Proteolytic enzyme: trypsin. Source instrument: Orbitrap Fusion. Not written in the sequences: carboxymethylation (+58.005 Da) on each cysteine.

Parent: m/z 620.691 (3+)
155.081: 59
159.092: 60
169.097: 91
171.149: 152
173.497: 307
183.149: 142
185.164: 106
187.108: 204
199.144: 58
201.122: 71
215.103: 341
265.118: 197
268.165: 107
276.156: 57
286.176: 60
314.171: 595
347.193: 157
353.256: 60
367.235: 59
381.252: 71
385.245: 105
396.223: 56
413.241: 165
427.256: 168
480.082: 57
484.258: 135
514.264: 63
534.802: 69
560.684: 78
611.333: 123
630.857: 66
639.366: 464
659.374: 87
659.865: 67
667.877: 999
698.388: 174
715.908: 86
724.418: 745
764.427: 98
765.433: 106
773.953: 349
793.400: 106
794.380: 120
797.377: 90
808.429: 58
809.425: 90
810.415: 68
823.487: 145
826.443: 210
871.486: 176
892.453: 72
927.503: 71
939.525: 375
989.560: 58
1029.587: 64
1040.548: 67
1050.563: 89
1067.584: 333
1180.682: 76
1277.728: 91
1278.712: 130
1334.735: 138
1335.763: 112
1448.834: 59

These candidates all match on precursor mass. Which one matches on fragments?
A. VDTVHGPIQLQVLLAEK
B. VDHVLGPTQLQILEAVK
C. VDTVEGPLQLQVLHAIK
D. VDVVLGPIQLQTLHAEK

It is D, VDVVLGPIQLQTLHAEK. b and y ions that find a matching peak: 4 for A, 2 for B, 3 for C and 18 for D.

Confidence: 0.99
Ions assigned: 155.08 [internal GP]; 171.15 [internal VV-CO]; 187.11 [a2]; 199.14 [internal VV]; 215.10 [b2]; 268.17 [internal LGP]; 276.16 [y2]; 286.18 [a3]; 314.17 [b3]; 347.19 [y3]; 367.24 [internal VLGP]; 381.25 [internal LGPI]; 385.25 [a4]; 396.22 [internal GPIQ]; 413.24 [b4]; 427.26 [internal DVVL]; 484.26 [y4]; 630.86 [y11-NH3++]; 639.37 [y11++]; 667.88 [y12++]; 698.39 [y6]; 715.91 [y13-NH3++]; 724.42 [y13++]; 765.43 [y14-NH3++]; 773.95 [y14++]; 808.43 [y7-H2O]; 809.43 [y7-NH3]; 823.49 [y15++]; 826.44 [y7]; 939.53 [y8]; 1050.56 [y9-NH3]; 1067.58 [y9]; 1180.68 [y10]; 1277.73 [y11]; 1334.74 [y12]